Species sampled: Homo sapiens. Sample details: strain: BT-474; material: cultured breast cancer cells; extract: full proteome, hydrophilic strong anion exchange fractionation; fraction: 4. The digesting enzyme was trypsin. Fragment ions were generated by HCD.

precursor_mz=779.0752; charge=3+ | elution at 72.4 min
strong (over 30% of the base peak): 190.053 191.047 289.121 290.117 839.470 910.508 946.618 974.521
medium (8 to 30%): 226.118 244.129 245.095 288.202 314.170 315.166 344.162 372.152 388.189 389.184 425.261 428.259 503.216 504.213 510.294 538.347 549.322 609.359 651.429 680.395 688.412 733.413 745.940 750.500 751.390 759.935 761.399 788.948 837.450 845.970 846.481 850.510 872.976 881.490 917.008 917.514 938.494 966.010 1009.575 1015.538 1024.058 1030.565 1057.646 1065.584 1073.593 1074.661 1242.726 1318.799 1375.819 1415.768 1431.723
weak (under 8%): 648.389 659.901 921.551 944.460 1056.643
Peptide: (ac)-M(ox)VVDAANSNGPFQPVVLLHIR
Estimated confidence: high
PTMs: acetylation on the N-terminus and oxidation on M1
Molecular formula: C104H167N29O30S
Explained intensity: 54%
Backbone bonds with an ion: 15 of 20
Protein's organism: Homo sapiens
Observed mass: 2334.204 Da
Residues whose order the peaks leave open: S8-N9, P11-Q13, P14-V15, I20-R21
Ions assigned:
ion	m/z
y8	946.618
b1	190.053
b2	289.121
y18++	974.521
y3	425.261
y5	651.429
y19++	1024.058
y17++ 13C	917.514
y6	750.500
y12	1375.819
y16++	881.490
y4	538.347
y9-NH3	1057.646
y11	1318.799
y15++	845.970
int(QP)	226.118
y20++	1073.593
y17++	917.008
y18-NH3++	966.010
b3	388.189
y12++	688.412
int(VVD)	314.170
b4	503.216
y14++	788.948
int(DAAN)	372.152
y16-NH3++	872.976
y2	288.202
y19-NH3++	1015.538
y11++	659.901